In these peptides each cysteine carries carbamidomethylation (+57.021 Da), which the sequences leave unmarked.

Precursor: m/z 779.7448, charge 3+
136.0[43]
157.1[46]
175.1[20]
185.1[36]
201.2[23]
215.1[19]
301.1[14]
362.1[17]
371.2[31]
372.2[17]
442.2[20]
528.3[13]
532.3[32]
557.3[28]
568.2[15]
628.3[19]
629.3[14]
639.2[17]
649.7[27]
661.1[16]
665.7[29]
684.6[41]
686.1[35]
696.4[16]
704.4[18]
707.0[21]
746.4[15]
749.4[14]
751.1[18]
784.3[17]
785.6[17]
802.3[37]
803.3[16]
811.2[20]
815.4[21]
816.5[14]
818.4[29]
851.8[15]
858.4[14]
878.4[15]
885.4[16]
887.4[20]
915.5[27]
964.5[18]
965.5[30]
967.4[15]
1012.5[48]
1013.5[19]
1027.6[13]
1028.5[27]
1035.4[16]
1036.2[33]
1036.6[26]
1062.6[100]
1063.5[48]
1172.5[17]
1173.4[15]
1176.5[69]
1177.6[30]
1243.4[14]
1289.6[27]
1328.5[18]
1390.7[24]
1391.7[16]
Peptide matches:
1) AIADYTQALTINPSYNLANKR | 0.99
Chemical formula: C103H165N29O33 | Theoretical neutral mass: 2336.2125 Da | Precursor error: +0.0 ppm | Intensity explained: 37% | Bond coverage: 11 of 20 | Source protein: Tetratricopeptide TPR_2 (Tery_3314, Q10ZA6) | Location: 134-154 | Protein's organism: Trichodesmium erythraeum | Order not fixed by the main ion series: A1-I2, A3-D4, Y5-T6, Q7-L9, Y15-N16, L17-K20
Assignments: 136.0 = immonium Y, 157.1 = a2 or y1-H2O, 175.1 = y1, 185.1 = b2, 301.1 = y5(2+), 371.2 = b4, 696.4 = y12(2+), 851.8 = y15(2+), 878.4 = y7, 965.5 = y8, 1062.6 = y9, 1063.5 = y9 13C, 1176.5 = y10, 1177.6 = y10 13C, 1289.6 = y11, 1390.7 = y12, 1391.7 = y12 13C

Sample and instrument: The sample was taken from Trichodesmium erythraeum IMS101. The digesting enzyme was trypsin. Measurements were performed with Orbitrap Fusion as the instrument. The fragment scans are low resolution (about ±0.5 m/z).